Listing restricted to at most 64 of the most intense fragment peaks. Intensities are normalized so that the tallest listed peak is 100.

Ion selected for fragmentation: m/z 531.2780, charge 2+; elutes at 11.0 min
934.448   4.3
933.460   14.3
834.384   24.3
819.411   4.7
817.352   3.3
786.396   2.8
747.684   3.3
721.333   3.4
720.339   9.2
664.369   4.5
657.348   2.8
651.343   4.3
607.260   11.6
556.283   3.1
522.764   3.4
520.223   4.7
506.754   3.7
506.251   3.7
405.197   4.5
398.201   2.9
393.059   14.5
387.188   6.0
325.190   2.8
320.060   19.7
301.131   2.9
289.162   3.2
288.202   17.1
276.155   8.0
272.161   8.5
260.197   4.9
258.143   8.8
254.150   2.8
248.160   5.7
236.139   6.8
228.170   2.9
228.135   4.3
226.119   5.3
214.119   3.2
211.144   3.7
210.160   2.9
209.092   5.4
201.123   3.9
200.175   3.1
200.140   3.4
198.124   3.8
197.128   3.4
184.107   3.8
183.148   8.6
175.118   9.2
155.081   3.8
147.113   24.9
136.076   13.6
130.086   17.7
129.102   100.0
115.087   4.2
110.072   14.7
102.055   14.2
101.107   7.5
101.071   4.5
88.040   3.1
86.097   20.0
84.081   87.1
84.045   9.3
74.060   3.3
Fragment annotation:
147.113: y1
276.155: y2
405.197: y3
520.223: y4
607.260: y5
720.339: y6
834.384: y7
933.460: y8
228.170: b2
657.348: b6
786.396: b7
129.102: y1-H2O
130.086: y1-NH3
258.143: y2-H2O
387.188: y3-H2O
817.352: y7-NH3
210.160: b2-H2O
211.144: b2-NH3
325.190: b3-NH3
101.107: a1
200.175: a2
522.764: parent-NH3²⁺
84.045: immonium E-H2O
84.081: immonium K-NH3
86.097: immonium L/I
88.040: immonium D
102.055: immonium E
Assignment: KVNLSDEEK
Match confidence: very high, 99%
Chemical formula: C44H76N12O18
Error: +1.3 ppm
Intensity explained: 64%
Cleavages seen: 8 of 8
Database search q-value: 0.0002
Order taken from the database: none

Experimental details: Organism of origin: Plasmodium falciparum 3D7. Recorded for this sample: genotype: episomal PfRbx1-myc expression; treatment: Myc-Trap immunoprecipitation; extract: anti-Myc immunoprecipitate eluate. Enzymatic digestion was performed using trypsin. Acquired on Q Exactive HF with HCD.